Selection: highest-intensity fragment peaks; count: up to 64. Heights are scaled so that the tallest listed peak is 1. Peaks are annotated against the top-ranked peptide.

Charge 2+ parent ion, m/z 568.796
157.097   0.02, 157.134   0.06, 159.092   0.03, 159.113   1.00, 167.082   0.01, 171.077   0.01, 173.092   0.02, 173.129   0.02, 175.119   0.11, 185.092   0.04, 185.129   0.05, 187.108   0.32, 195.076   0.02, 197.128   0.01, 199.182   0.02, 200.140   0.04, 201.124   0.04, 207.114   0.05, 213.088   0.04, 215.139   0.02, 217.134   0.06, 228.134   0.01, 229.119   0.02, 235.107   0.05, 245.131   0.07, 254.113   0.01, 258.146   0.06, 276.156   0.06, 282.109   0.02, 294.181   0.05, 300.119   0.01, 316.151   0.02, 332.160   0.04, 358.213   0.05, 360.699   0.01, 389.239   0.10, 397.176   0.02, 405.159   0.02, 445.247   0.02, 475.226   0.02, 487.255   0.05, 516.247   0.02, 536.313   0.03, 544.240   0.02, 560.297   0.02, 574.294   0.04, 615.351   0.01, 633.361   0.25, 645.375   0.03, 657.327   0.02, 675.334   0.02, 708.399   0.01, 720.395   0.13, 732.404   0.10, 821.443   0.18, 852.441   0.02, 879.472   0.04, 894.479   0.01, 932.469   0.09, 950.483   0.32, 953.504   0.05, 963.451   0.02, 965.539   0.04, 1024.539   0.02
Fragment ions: 276.156 (y_2); 389.239 (y_3); 536.313 (y_4); 633.361 (y_5); 720.395 (y_6); 360.699 (y_6^2); 821.443 (y_7); 950.483 (y_8); 187.108 (b_2); 316.151 (b_3); 258.146 (y_2-H2O); 615.351 (y_5-H2O); 932.469 (y_8-H2O); 159.113 (a_2); 157.097 (internal-SP-CO); 167.082 (internal-SP-H2O); 185.092 (internal-SP); 201.124 (internal-VE-CO); 217.134 (internal-PF-CO); 229.119 (internal-VE); 245.131 (internal-PF); 332.160 (internal-SPF); 358.213 (internal-PFL); 445.247 (internal-SPFL); 487.255 (internal-PFLE)
Top candidate: SVETSPFLEK (secure, 99%)
Mods: none; Bond coverage: 7 of 9

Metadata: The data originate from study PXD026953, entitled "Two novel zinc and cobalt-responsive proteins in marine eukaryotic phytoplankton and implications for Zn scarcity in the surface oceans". The sample: organism: Thalassiosira pseudonana; strain: CCMP1335; material: whole cells; treatment: cobalt added (no zinc); time: log phase; medium: EDTA-buffered trace metal seawater medium. The digest was prepared with trypsin. Analysis was carried out on Q Exactive.